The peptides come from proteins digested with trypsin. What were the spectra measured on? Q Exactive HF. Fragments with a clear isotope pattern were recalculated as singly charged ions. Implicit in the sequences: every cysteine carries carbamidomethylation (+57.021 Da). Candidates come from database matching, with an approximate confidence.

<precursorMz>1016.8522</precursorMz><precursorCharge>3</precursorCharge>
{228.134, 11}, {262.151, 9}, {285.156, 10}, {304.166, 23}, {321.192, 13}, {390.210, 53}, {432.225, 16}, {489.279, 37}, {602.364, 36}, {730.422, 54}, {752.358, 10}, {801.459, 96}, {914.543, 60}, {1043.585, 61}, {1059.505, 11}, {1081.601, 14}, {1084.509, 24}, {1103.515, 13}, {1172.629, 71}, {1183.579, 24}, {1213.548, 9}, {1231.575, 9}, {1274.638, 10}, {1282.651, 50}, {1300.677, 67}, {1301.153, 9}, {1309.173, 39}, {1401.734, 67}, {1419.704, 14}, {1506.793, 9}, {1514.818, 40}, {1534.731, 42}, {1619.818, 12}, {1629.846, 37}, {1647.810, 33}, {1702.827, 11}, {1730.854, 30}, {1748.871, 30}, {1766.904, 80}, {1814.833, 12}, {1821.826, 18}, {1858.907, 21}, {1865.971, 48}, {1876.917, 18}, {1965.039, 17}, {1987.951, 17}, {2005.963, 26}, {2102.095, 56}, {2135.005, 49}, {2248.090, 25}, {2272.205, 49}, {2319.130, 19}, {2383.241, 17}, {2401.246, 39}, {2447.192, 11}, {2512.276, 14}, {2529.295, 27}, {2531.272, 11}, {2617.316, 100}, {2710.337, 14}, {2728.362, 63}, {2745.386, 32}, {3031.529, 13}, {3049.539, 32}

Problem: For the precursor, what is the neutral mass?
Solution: M = (m/z − 1.00728) × 3 = 3047.535 Da.

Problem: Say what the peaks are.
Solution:
262.15  y2+
390.21  y4+
489.28  y5+
602.36  y6+
730.42  y7+
801.46  y8+
914.54  y9+
1043.59  y10+
1172.63  y11+
1300.68  y12+
1401.73  y13+
1514.82  y14+
1629.85  y15+
1766.90  y16+
1865.97  y17+
1965.04  y18+
2102.10  y19+
2272.21  y21+
2401.25  y22+
2617.32  y24+
1309.17  y24++
2745.39  y25+
304.17  b3+
432.23  b4+
1084.51  b10+
1183.58  b11+
1282.65  b12+
1419.70  b13+
1534.73  b14+
1647.81  b15+
1748.87  b16+
1876.92  b17+
2005.96  b18+
2135.01  b19+
2248.09  b20+
2319.13  b21+
2447.19  b22+
2383.24  y22-H2O+
2512.28  y23-H2O+
2728.36  y25-NH3+
1730.85  b16-H2O+
1858.91  b17-H2O+
1987.95  b18-H2O+
1619.82  a15+
228.13  int. VQ
285.16  int. GVQ

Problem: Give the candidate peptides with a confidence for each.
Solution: FGVQSEEGIHVVHDLTQEELAQLVGASR (very high, 99%)